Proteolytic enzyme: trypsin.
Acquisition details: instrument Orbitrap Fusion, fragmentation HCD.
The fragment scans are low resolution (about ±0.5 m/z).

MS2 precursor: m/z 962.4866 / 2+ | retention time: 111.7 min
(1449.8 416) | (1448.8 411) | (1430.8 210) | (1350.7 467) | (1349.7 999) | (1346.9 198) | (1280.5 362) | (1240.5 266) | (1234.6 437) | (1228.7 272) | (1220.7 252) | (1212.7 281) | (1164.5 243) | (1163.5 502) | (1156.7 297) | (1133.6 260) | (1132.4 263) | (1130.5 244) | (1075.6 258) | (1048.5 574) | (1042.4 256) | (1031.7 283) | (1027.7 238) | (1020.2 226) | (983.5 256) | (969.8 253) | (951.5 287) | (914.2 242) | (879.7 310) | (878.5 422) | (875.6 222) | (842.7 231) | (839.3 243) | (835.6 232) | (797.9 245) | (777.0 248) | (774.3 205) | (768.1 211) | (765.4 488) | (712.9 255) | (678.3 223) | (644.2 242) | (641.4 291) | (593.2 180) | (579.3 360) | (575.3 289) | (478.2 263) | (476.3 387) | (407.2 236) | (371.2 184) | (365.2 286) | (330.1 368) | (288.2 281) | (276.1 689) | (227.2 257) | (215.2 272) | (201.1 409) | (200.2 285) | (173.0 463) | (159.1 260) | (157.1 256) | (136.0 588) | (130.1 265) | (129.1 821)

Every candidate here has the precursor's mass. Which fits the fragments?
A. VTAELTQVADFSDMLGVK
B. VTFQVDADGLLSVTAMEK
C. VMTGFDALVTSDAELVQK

Choose B, VTFQVDADGLLSVTAMEK.

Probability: 99%
Identified fragments:
ion	m/z
y1-H2O	129.1
a2	173.0
b2	201.1
y2	276.1
b3-H2O	330.1
y3	407.2
b4	476.3
y4	478.2
b5	575.3
y5	579.3
y6	678.3
y7	765.4
y8	878.5
y10	1048.5
y11	1163.5
y11 13C	1164.5
b12-H2O	1228.7
y12	1234.6
y13	1349.7
y13 13C	1350.7
y14	1448.8
y14 13C	1449.8